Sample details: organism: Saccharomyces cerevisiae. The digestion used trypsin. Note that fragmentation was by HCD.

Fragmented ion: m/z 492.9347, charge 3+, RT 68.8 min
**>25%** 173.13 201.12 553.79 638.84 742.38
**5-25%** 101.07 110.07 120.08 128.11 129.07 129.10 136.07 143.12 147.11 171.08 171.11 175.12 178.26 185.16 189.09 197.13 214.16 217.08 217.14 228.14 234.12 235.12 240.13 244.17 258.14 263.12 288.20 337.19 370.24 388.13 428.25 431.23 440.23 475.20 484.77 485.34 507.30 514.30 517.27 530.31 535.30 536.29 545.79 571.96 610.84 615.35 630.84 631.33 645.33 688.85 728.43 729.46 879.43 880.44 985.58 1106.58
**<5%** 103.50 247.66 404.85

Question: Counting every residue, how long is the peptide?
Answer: It has 14 residues.

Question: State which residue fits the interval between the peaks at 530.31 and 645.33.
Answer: The residue mass of aspartate (D) is 115.03, which matches the gap of 115.02.

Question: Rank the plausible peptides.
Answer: TVGIGGLHPDNIQR 99%

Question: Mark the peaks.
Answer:
| m/z | ion |
|---|---|
| 173.13 | a2 |
| 638.84 | y12++ |
| 742.38 | y6 |
| 553.79 | y10++ |
| 201.12 | b2 |
| 440.23 | y7++ |
| 530.31 | y4 |
| 240.13 | b3-H2O |
| 879.43 | y7 |
| 175.12 | y1 |
| 1106.58 | y10 |
| 110.07 | immonium H |
| 645.33 | y5 |
| 258.14 | b3 |
| 228.14 | internal NI |
| 101.07 | immonium Q |
| 143.12 | internal GI-CO |
| 171.11 | internal GI |
| 428.25 | b5 |